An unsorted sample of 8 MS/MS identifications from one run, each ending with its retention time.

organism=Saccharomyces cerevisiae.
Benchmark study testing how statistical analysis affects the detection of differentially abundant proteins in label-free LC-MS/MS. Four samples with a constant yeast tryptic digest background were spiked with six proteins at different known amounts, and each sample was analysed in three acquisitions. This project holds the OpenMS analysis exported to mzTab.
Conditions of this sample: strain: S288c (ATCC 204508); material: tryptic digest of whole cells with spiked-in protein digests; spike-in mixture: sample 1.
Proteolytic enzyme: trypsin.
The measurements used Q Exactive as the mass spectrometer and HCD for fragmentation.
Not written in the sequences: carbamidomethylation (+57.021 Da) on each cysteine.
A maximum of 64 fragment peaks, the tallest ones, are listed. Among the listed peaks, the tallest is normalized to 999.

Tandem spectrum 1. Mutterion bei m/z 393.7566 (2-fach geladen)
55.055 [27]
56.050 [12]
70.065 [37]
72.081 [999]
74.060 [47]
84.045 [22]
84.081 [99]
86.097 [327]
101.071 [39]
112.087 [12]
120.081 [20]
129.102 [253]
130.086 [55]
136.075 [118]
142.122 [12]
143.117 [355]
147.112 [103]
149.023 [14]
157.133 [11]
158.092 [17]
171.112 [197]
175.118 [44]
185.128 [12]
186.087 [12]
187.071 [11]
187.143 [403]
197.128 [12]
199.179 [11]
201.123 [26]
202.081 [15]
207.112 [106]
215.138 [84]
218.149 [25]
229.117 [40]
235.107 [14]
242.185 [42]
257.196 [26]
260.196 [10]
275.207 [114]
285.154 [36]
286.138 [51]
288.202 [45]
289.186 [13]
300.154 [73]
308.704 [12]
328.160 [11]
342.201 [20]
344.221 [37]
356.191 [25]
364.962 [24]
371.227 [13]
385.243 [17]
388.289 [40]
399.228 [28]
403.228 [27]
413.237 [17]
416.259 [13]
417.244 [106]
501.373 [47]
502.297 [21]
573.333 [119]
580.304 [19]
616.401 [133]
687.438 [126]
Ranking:
  VADLIKK - 0.99
What each peak is: 147.11 is y1; 275.21 is y2; 388.29 is y3; 501.37 is y4; 616.40 is y5; 308.70 is y5^2; 687.44 is y6; 344.22 is y6^2; 171.11 is b2; 286.14 is b3; 129.10 is y1-H2O; 130.09 is y1-NH3; 257.20 is y2-H2O; 143.12 is a2; 385.24 is p-NH3^2; 187.07 is internal-AD; 201.12 is internal-DL-CO; 229.12 is internal-DL; 242.19 is internal-IK; 300.15 is internal-ADL; 342.20 is internal-DLI; 413.24 is internal-ADLI; 72.08 is immonium V; 84.08 is immonium K-NH3; 86.10 is immonium L/I
Probable second peptide in the scan: TLAVNAAK [z=2] - 215.14 is b2; 218.15 is y2; 289.19 is y3; 403.23 is y4; 502.30 is y5; 573.33 is y6
tR = 27.6 min

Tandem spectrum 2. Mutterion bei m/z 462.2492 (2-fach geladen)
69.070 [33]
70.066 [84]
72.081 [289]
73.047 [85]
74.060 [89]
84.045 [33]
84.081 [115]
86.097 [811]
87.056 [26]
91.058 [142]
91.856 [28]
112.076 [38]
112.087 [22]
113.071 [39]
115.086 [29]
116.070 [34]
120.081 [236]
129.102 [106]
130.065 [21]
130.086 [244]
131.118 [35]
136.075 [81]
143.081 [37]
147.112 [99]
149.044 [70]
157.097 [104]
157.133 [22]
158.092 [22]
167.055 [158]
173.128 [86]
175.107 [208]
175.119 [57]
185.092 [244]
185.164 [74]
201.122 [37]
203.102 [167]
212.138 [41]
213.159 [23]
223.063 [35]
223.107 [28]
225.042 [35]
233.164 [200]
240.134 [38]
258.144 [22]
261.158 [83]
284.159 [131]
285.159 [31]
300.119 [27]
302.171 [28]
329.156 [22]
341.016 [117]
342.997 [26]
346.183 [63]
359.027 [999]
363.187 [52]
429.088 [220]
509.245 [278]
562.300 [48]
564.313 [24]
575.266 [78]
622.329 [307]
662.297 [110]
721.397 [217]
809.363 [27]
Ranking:
  TTVLYNGR - 0.99
What each peak is: 175.12 is y1; 346.18 is y3; 509.25 is y4; 622.33 is y5; 721.40 is y6; 203.10 is b2; 302.17 is b3; 158.09 is y1-NH3; 329.16 is y3-NH3; 185.09 is b2-H2O; 284.16 is b3-H2O; 74.06 is a1; 175.11 is a2; 173.13 is internal-TV-CO; 185.16 is internal-VL-CO; 201.12 is internal-TV; 213.16 is internal-VL; 72.08 is immonium V; 86.10 is immonium L/I; 87.06 is immonium N; 112.09 is immonium R-NH3; 136.08 is immonium Y
tR = 34.3 min

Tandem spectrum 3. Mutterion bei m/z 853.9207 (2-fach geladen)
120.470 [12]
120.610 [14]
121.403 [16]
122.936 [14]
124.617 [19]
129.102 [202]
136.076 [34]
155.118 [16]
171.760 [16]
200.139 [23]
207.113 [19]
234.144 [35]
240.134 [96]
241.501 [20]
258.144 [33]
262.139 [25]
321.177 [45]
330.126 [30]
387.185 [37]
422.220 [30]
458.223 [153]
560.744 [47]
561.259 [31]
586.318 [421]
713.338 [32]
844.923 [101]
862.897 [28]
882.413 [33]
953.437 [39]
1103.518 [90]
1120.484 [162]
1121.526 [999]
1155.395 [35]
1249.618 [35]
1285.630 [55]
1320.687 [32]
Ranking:
  KEEAKPAATETETSSK - 0.99
What each peak is: 234.14 is y2; 321.18 is y3; 422.22 is y4; 882.41 is y8; 953.44 is y9; 1121.53 is y11; 561.26 is y11^2; 1249.62 is y12; 258.14 is b2; 387.19 is b3; 458.22 is b4; 586.32 is b5; 1285.63 is b12; 129.10 is y1-H2O; 1103.52 is y11-H2O; 240.13 is b2-H2O; 844.92 is p-H2O^2; 200.14 is internal-AK; 330.13 is internal-EEA
tR = 13.9 min

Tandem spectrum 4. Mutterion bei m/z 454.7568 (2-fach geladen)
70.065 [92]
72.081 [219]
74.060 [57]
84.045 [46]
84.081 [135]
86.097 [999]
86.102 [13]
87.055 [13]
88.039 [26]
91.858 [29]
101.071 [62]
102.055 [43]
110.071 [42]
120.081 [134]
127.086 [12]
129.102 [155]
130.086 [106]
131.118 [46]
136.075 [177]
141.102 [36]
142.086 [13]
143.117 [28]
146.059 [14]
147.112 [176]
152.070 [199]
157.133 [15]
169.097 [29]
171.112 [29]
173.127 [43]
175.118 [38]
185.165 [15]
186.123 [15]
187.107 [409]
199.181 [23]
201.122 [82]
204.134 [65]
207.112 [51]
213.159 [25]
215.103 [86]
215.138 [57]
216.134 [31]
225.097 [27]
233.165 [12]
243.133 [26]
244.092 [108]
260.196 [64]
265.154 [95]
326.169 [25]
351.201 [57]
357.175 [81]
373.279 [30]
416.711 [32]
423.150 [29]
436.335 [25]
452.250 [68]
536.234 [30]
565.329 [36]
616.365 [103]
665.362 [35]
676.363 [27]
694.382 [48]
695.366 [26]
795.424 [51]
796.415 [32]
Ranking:
  ITEIFASK - 0.99
What each peak is: 147.11 is y1; 452.25 is y4; 565.33 is y5; 694.38 is y6; 795.42 is y7; 215.14 is b2; 129.10 is y1-H2O; 130.09 is y1-NH3; 216.13 is y2-H2O; 676.36 is y6-H2O; 326.17 is b3-H2O; 74.06 is immonium T; 84.05 is immonium E-H2O; 84.08 is immonium K-NH3; 86.10 is immonium L/I; 102.06 is immonium E; 120.08 is immonium F
tR = 59.1 min

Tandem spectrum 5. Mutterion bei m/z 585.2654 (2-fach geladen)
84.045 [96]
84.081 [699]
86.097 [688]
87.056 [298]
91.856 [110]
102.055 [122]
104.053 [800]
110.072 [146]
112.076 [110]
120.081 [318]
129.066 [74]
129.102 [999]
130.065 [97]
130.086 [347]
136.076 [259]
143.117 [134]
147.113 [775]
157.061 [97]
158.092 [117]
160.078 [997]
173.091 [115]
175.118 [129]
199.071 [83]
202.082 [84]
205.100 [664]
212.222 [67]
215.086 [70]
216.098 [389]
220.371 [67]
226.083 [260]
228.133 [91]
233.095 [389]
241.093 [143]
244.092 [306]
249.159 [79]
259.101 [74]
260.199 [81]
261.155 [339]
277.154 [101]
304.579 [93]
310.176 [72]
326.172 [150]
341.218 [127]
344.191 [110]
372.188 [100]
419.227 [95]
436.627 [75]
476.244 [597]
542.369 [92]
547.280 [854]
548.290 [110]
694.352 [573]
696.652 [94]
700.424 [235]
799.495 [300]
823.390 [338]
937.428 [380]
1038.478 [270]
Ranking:
  MTNEFAGGTNK - 0.99
What each peak is: 147.11 is y1; 261.16 is y2; 419.23 is y4; 476.24 is y5; 547.28 is y6; 694.35 is y7; 823.39 is y8; 937.43 is y9; 1038.48 is y10; 233.10 is b2; 129.10 is y1-H2O; 130.09 is y1-NH3; 344.19 is y3-H2O; 215.09 is b2-H2O; 205.10 is a2; 129.07 is internal-AG; 216.10 is internal-TN; 226.08 is internal-NE-H2O; 244.09 is internal-NE; 84.05 is immonium E-H2O; 84.08 is immonium K-NH3; 87.06 is immonium N; 102.06 is immonium E; 104.05 is immonium M; 120.08 is immonium F
tR = 31.8 min

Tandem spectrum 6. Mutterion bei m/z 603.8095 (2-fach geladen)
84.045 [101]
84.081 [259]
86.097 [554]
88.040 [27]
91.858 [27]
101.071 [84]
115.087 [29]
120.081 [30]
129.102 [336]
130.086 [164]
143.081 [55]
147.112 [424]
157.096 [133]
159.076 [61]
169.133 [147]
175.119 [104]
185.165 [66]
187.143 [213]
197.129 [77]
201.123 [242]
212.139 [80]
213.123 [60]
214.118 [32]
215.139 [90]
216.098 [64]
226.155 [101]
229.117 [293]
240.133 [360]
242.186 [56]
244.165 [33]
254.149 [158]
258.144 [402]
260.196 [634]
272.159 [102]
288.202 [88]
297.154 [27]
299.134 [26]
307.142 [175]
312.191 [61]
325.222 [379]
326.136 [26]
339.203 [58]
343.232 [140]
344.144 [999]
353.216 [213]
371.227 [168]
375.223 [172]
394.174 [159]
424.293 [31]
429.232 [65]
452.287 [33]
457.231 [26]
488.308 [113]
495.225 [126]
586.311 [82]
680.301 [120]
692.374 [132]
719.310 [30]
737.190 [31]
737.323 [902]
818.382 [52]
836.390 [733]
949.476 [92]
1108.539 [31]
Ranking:
  VGTIVGGQTSCK - 0.99
What each peak is: 147.11 is y1; 307.14 is y2; 394.17 is y3; 495.23 is y4; 680.30 is y6; 737.32 is y7; 836.39 is y8; 949.48 is y9; 157.10 is b2; 258.14 is b3; 371.23 is b4; 130.09 is y1-NH3; 719.31 is y7-H2O; 818.38 is y8-H2O; 240.13 is b3-H2O; 353.22 is b4-H2O; 452.29 is b5-H2O; 129.10 is a2; 343.23 is a4; 159.08 is internal-GT; 187.14 is internal-TI-CO; 197.13 is internal-TI-H2O; 214.12 is internal-VGG; 215.14 is internal-TI; 254.15 is internal-GTI-H2O; 272.16 is internal-GTI; 84.05 is immonium Q-NH3; 84.08 is immonium K-NH3; 86.10 is immonium L/I; 101.07 is immonium Q
tR = 32.4 min

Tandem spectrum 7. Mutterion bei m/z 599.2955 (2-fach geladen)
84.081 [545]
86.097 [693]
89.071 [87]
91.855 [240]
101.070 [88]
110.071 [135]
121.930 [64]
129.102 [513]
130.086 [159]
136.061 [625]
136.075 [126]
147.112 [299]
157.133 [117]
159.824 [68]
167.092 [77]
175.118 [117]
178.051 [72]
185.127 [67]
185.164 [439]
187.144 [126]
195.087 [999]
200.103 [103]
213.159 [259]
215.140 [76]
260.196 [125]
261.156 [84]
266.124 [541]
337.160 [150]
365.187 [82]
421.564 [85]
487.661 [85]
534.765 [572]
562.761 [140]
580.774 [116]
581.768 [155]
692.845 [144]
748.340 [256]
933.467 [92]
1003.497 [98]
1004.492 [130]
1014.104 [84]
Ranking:
  GHAALGGGDDSIK - 0.99
What each peak is: 147.11 is y1; 260.20 is y2; 748.34 is y8; 1003.50 is y11; 195.09 is b2; 266.12 is b3; 337.16 is b4; 129.10 is y1-H2O; 130.09 is y1-NH3; 167.09 is a2; 84.08 is immonium K-NH3; 86.10 is immonium L/I; 110.07 is immonium H
tR = 28.0 min

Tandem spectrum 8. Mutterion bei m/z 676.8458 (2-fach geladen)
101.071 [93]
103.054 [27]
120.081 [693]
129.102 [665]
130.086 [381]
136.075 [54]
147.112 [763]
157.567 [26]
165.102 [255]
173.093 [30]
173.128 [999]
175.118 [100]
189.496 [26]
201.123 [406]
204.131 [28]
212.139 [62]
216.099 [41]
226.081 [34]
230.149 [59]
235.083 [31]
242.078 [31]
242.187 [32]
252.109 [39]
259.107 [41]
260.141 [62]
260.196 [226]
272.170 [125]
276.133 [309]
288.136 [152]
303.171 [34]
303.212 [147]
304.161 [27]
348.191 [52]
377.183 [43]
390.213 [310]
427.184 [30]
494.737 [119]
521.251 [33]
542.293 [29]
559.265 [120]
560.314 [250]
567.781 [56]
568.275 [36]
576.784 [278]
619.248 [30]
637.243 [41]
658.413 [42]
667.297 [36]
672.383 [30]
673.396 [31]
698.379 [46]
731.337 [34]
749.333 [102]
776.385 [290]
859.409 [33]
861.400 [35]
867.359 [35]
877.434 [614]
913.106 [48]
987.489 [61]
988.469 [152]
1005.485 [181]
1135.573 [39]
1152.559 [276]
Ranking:
  SIFQTTDQERK - 0.90
What each peak is: 147.11 is y1; 303.21 is y2; 560.31 is y4; 776.39 is y6; 877.43 is y7; 1005.49 is y8; 1152.56 is y9; 576.78 is y9^2; 201.12 is b2; 348.19 is b3; 129.10 is y1-H2O; 130.09 is y1-NH3; 987.49 is y8-H2O; 988.47 is y8-NH3; 494.74 is y8-NH3^2; 567.78 is y9-H2O^2; 568.28 is y9-NH3^2; 173.13 is a2; 276.13 is internal-FQ; 377.18 is internal-FQT; 101.07 is immonium Q; 120.08 is immonium F
tR = 36.5 min